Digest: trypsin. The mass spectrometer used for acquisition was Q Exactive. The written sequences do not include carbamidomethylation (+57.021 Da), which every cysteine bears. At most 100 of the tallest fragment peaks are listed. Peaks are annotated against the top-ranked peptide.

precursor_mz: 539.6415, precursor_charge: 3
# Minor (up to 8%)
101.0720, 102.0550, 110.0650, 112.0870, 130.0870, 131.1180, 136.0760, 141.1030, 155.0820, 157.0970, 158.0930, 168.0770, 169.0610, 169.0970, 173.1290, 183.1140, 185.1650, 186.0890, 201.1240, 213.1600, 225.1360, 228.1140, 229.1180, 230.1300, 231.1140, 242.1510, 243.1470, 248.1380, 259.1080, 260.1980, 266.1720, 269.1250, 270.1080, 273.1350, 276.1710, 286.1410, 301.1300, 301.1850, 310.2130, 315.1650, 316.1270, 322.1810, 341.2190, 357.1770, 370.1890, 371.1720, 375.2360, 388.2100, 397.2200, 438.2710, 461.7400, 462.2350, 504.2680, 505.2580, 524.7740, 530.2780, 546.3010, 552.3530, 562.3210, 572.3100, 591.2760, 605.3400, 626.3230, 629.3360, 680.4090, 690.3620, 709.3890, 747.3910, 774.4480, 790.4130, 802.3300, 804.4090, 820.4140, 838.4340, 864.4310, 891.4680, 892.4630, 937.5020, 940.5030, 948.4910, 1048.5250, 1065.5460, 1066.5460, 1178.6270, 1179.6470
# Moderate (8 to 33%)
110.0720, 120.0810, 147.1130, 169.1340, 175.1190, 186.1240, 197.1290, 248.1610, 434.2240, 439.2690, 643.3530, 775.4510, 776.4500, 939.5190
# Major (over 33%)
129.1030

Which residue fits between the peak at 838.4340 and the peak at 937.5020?
The difference is 99.0680, which corresponds to valine (V), residue mass 99.0684.

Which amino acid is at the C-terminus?
That is lysine (K).

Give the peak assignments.
y1-H2O 129.1030 | imm. F 120.0810 | b5 439.2690 | y1 147.1130 | y2 248.1610 | y4 434.2240 | y8 937.5020 | y6 709.3890 | b6 552.3530 | y1-NH3 130.0870 | y7 838.4340 | imm. Q 101.0720 | y5 562.3210 | internal PVI 310.2130 | internal PVIQ 438.2710 | imm. E 102.0550 | b7 680.4090 | y7-H2O 820.4140 | y9-NH3^2 524.7740 | y9 iso1 1066.5460 | y9 1065.5460 | internal EFKG 462.2350 | y9-NH3 1048.5250 | internal KGE 315.1650 | b3-H2O 225.1360 | b3 243.1470 | internal VIQ 341.2190 | internal QVE 357.1770

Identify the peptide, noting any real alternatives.
1. GGKPVIQVEFKGETK | 98%